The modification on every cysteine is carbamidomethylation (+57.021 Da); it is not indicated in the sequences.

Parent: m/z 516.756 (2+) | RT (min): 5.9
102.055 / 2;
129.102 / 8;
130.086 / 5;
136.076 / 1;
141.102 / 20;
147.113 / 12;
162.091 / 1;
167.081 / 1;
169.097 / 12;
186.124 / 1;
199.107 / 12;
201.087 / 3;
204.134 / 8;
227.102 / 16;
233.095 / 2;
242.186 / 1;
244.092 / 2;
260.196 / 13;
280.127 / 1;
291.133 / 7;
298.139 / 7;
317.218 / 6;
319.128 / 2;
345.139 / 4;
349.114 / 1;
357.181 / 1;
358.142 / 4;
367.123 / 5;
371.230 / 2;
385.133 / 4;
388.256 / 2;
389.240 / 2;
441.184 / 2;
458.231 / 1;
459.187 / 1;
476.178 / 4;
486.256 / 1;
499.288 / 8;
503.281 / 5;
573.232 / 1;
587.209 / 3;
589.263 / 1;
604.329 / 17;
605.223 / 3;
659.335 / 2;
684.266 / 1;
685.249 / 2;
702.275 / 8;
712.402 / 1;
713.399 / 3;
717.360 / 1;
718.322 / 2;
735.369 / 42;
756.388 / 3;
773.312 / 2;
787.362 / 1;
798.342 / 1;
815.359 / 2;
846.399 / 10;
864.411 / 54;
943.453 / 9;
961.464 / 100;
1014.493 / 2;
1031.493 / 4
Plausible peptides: {"APEMTNELK": 0.99}
Mods: none; Molecular formula: C43H73N11O16S; Calculated monoisotopic mass: 1031.4957 Da; Explained intensity: 82%; Backbone bonds with an ion: 8 of 8; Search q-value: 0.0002; Measured neutral mass: 1031.497 Da; Residues the ladder does not order: none
Ion assignments:
- imm. E, 102.055
- y1-H2O, 129.102
- y1-NH3, 130.086
- a2, 141.102
- y1, 147.113
- b2, 169.097
- internal-PE-CO, 199.107
- internal-PE, 227.102
- internal-MT, 233.095
- y2-H2O, 242.186
- internal-NE, 244.092
- y2, 260.196
- b3-H2O, 280.127
- b3, 298.139
- internal-TNE, 345.139
- internal-PEM, 358.142
- y3-H2O, 371.230
- y3, 389.240
- internal-PEMT, 459.187
- internal-EMTN, 476.178
- y4-NH3, 486.256
- y4, 503.281
- internal-PEMTN, 573.232
- y5, 604.329
- internal-PEMTNE, 702.275
- y6-H2O, 717.360
- y6, 735.369
- b7, 773.312
- y7-H2O, 846.399
- y7, 864.411
- y8-H2O, 943.453
- y8, 961.464

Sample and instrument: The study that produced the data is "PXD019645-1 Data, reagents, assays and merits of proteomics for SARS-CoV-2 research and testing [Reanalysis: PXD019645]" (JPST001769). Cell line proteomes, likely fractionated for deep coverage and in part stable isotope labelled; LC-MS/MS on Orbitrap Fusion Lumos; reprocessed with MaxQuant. Digest: trypsin. Instrument | Orbitrap Fusion Lumos.